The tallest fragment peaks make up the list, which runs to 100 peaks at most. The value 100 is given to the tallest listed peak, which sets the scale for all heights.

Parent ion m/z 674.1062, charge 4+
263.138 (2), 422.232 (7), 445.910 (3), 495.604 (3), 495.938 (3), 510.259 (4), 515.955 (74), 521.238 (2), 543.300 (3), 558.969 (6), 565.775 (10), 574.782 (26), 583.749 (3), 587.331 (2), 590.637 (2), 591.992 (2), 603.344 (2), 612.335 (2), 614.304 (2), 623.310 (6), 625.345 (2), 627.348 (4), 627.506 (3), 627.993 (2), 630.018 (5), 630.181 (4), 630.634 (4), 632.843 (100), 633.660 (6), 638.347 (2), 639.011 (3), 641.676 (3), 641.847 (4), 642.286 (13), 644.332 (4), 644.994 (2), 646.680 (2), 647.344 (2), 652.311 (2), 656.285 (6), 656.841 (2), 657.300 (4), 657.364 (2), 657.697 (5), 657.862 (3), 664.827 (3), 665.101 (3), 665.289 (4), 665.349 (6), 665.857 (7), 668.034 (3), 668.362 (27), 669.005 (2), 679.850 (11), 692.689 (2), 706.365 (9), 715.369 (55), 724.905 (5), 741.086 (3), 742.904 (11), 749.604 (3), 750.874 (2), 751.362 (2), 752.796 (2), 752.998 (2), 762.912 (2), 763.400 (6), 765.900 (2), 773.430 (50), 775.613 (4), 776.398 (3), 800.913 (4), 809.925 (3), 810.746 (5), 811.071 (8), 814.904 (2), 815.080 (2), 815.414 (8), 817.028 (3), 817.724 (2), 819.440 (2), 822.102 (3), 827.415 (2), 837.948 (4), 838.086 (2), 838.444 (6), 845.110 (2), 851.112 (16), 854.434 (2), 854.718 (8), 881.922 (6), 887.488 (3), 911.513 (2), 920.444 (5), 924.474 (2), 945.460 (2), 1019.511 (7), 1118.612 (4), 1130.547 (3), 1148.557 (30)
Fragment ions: y12 2+ at 632.84, y12 3+ at 422.23, y13 2+ at 668.36, y13 3+ at 445.91, y14 2+ at 724.91, y15 2+ at 773.43, y15 3+ at 515.96, y16 2+ at 837.95, y16 3+ at 558.97, y17 2+ at 887.49, y17 3+ at 591.99, y23 3+ at 822.10, y24 3+ at 851.11, b9 at 920.44, b10 at 1019.51, b10 2+ at 510.26, b11 at 1148.56, b11 2+ at 574.78, b12 2+ at 623.31, b13 2+ at 679.85, b14 2+ at 715.37, b11-H2O at 1130.55, b11-H2O 2+ at 565.78, b12-H2O 2+ at 614.30, b14-H2O 2+ at 706.37, y16 2+ M+1 at 838.44
Interpretation: AASDEPHLVVEPLAPPPGAKAGERVW (prob. 0.90)
Mods: none | Elemental formula: C122H189N33O36 | Mass error: -0.6 ppm | Matched intensity: 65% | Backbone bonds with an ion: 8 of 25 | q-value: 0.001 | Observed mass: 2692.396 Da | Stretches of unproven order: D4-V9, P15-W26

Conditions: The sample comes from Chlamydomonas reinhardtii. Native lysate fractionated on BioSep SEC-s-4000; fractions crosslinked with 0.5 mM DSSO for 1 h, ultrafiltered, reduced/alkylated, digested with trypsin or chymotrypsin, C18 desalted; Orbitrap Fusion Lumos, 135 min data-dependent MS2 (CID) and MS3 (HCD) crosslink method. Conditions of this sample: run type: fraction series; strain: UTEX 90; material: whole-cell native extract; treatment: DSSO crosslinking (0.5 mM, 1 hour); extract: size exclusion chromatography fraction of native extract; fraction: SEC fraction 19. The protease used was chymotrypsin. Mass spectrometer: Orbitrap Fusion Lumos. Fragmentation method: CID.